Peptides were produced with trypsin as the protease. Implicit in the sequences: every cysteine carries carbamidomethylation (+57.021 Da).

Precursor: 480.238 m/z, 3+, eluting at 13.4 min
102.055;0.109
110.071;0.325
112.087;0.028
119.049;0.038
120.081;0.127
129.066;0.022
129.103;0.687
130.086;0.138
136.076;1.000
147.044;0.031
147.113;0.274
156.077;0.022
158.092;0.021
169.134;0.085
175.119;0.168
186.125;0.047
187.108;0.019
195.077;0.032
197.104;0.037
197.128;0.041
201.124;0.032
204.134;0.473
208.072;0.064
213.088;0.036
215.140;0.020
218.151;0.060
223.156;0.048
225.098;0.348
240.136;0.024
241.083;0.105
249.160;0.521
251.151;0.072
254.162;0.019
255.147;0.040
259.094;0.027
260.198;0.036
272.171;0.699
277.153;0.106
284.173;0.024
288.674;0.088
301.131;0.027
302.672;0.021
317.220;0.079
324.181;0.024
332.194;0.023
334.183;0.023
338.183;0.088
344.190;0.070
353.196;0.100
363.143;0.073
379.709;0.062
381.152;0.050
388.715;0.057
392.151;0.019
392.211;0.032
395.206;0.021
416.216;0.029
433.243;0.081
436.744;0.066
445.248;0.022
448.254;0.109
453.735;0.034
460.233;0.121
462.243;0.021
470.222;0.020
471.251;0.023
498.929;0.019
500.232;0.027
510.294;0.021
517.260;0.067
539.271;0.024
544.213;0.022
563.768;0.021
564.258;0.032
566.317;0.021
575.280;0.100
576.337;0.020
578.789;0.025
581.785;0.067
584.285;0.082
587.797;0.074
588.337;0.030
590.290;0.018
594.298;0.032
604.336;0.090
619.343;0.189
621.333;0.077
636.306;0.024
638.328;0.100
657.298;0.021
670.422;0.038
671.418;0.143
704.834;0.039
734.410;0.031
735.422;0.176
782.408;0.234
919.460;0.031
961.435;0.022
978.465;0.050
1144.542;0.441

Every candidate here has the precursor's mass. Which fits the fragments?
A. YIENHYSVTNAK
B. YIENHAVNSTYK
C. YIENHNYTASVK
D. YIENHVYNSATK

Final answer: A, YIENHYSVTNAK.

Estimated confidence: 99%
Annotation: 147.113 [y1], 218.151 [y2], 332.194 [y3], 433.243 [y4], 619.343 [y6], 782.408 [y7], 919.460 [y8], 460.233 [y8²⁺], 517.260 [y9²⁺], 581.785 [y10²⁺], 638.328 [y11²⁺], 277.153 [b2], 657.298 [b5], 129.103 [y1-H2O], 130.086 [y1-NH3], 201.124 [y2-NH3], 416.216 [y4-NH3], 1144.542 [y10-H2O], 249.160 [a2], 363.143 [int(ENH-H2O)], 381.152 [int(ENH)], 544.213 [int(ENHY)], 102.055 [immonium E], 110.071 [immonium H], 136.076 [immonium Y]